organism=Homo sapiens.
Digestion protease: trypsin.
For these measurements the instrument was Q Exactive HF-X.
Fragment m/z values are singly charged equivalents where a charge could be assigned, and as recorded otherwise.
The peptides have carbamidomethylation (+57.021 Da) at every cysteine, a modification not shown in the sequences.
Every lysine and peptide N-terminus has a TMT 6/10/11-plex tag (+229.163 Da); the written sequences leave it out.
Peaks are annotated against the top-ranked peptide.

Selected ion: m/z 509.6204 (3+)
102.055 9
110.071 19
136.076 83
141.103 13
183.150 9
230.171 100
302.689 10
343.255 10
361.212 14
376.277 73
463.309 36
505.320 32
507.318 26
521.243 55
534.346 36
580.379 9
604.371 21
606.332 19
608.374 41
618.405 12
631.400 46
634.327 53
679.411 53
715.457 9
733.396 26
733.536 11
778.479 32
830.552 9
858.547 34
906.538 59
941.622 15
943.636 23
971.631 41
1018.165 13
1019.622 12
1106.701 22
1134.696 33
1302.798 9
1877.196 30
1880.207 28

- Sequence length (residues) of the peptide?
  It has 9 residues.

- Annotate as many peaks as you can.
  376.28 is y1 +K, 463.31 is y2 +S, 534.35 is y3 +A, 631.40 is y4 +P, 361.21 is b1 +M, 521.24 is b2 +C, 634.33 is b3 +L, 733.40 is b4 +V, 606.33 is a3, 136.08 is Y immonium, 230.17 is tag ion

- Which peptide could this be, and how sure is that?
    MCLVYPASK (99%)